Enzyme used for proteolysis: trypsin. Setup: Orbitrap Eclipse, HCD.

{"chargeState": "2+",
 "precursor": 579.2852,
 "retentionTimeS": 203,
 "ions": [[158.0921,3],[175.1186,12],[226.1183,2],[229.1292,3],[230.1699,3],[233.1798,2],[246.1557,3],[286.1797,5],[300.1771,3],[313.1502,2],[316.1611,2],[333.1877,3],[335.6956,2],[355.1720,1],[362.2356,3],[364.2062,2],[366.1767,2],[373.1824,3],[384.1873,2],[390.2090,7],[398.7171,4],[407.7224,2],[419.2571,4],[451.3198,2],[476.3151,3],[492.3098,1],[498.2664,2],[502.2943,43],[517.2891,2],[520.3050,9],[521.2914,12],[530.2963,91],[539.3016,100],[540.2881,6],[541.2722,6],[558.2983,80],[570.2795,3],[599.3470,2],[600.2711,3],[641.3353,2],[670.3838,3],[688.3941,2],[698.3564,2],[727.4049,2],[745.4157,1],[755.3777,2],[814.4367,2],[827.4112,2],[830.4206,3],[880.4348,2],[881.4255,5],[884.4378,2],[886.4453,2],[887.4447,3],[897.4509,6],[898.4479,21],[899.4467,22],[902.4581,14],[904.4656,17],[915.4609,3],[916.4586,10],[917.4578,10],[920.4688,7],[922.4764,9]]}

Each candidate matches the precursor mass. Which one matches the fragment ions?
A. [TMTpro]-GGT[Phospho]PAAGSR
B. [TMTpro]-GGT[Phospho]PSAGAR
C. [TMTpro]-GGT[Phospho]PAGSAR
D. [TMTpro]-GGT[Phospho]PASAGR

Candidate C: [TMTpro]-GGT[Phospho]PAGSAR. b and y ions matched in the spectrum: 6 for A, 6 for B, 8 for C and 6 for D.

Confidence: 99%
Ions assigned: {"175.1186": "y1", "246.1557": "y2", "333.1877": "y3", "390.2090": "y4", "558.2983": "y6", "362.2356": "b1", "419.2571": "b2", "600.2711": "b3", "158.0921": "y1-17", "229.1292": "y2-17", "316.1611": "y3-17", "373.1824": "y4-17", "540.2881": "y6-18", "541.2722": "y6-17", "641.3353": "y7-98", "698.3564": "y8-98", "502.2943": "b3-98", "599.3470": "b4-98", "670.3838": "b5-98", "727.4049": "b6-98", "814.4367": "b7-98", "530.2963": "parent-98^2", "570.2795": "parent-18^2", "226.1183": "int(PAG)", "313.1502": "int(PAGS)", "384.1873": "int(PAGSA)"}